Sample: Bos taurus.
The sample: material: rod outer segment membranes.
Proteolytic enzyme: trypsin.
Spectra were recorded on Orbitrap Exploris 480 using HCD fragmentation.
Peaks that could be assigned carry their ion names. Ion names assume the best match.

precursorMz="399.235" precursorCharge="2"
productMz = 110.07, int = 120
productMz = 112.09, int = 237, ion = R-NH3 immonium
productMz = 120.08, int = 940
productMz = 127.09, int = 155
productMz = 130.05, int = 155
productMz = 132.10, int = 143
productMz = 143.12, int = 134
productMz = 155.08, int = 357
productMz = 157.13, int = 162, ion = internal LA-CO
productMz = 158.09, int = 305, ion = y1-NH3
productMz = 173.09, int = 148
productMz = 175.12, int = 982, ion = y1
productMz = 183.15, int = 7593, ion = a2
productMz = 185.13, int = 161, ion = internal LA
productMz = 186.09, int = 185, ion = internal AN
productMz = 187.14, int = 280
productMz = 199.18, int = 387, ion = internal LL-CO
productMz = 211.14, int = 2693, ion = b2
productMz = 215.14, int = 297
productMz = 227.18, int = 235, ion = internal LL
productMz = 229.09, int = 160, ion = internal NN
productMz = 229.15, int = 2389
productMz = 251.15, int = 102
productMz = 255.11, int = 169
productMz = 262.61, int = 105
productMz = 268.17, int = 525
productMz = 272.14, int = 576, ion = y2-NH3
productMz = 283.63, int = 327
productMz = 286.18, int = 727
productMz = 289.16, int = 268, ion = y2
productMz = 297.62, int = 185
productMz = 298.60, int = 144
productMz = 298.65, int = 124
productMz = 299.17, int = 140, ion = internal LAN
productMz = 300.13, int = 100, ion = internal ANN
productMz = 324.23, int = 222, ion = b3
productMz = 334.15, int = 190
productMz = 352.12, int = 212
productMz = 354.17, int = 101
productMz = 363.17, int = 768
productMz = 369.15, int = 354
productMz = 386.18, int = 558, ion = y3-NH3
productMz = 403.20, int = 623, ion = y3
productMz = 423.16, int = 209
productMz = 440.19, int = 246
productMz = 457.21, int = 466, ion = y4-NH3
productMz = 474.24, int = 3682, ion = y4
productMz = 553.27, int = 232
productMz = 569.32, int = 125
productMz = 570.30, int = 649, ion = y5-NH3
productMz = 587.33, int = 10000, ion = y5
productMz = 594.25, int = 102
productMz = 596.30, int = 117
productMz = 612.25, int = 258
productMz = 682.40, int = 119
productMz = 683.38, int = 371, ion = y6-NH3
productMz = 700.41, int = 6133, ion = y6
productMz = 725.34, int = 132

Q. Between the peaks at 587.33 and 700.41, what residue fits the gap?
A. The observed gap, 113.08, agrees with the residue mass of leucine or isoleucine (L/I), 113.08.

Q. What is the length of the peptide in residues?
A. The peptide is 7 residues long.

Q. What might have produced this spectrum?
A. PLLANNR
Reliability: very strong, 99%